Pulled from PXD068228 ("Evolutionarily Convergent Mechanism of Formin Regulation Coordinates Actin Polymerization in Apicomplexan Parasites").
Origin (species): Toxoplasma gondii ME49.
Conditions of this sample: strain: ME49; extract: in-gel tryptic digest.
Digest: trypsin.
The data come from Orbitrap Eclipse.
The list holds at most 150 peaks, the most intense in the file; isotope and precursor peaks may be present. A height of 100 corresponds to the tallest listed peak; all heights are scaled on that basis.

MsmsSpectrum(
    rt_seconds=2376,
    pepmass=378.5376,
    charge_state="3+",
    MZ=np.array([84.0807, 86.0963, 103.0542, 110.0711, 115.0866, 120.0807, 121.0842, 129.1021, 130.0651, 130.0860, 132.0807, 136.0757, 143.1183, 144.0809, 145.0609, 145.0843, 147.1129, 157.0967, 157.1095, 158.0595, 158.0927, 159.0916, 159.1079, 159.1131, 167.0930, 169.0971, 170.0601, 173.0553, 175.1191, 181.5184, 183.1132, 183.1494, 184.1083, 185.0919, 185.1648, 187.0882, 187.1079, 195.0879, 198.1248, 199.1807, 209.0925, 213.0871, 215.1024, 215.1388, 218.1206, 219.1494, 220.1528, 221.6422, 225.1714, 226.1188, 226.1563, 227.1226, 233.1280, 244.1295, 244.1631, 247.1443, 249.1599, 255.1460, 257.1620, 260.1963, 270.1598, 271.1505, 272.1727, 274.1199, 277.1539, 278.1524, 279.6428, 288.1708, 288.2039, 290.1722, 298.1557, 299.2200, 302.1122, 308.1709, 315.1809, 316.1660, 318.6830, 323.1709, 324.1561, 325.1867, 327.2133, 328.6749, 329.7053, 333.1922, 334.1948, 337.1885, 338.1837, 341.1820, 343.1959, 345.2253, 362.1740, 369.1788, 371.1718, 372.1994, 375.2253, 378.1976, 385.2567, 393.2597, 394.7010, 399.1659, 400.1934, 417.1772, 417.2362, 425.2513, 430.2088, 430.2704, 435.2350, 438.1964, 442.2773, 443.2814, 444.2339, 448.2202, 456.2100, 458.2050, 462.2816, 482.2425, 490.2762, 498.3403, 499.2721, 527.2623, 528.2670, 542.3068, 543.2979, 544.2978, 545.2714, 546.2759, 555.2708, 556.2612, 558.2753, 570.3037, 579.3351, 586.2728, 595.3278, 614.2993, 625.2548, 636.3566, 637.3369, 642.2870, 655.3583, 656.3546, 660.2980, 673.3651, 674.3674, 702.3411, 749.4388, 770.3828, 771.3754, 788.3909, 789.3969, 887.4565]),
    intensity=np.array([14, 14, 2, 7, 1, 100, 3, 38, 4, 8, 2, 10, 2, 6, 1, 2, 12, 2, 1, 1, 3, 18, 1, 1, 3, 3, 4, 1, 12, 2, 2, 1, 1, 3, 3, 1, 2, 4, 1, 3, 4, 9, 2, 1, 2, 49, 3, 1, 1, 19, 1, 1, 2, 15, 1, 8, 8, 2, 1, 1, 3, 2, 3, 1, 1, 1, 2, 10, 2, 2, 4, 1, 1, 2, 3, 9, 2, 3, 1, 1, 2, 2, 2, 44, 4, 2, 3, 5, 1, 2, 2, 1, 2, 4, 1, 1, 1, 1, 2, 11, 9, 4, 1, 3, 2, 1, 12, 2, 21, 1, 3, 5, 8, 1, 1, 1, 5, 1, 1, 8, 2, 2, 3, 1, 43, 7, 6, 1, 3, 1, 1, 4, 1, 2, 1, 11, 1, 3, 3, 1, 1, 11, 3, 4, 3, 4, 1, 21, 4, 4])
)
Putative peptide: VFVDKPDWK
Probability correct: 99%
Could also be: none
Modified residues: none
Elemental formula: C55H80N12O14
Precursor error: -0.6 ppm
Intensity explained: 63%
Observed mass: 1132.591 Da
Order taken from the database: V1-F2
Matched peaks:
84.0807  imm. K-NH3
120.0807  imm. F
121.0842  imm. F 13C
129.1021  y1-H2O
130.0860  y1-NH3
147.1129  y1
159.0916  imm. W
185.0919  int(PD-CO)
187.1079  int(VD-CO)
213.0871  int(PD)
215.1024  int(VD)
219.1494  a2
220.1528  a2 13C
226.1563  int(KP)
244.1295  int(DK)
247.1443  b2
274.1199  int(DW-CO)
302.1122  int(DW)
315.1809  y2-H2O
316.1660  y2-NH3
328.6749  y5-NH3++
333.1922  y2
334.1948  y2 13C
337.1885  y5++
341.1820  int(DKP)
343.1959  int(VDK)
362.1740  int(FVD)
394.7010  y6++
399.1659  int(PDW)
430.2088  y3-H2O
435.2350  y7-H2O++
444.2339  y7++
448.2202  y3
456.2100  int(DKPD)
527.2623  y4-H2O
528.2670  y4-H2O 13C
545.2714  y4
546.2759  y4 13C
655.3583  y5-H2O
673.3651  y5
674.3674  y5 13C
770.3828  y6-H2O
771.3754  y6-NH3
788.3909  y6
789.3969  y6 13C
887.4565  y7
Probable second peptide in the scan: DGVLIGHPAVR (3+), giving b2 173.0553, y1 175.1191, y3 345.2253, y4 442.2773, y5 579.3351, y6 636.3566, y7 749.4388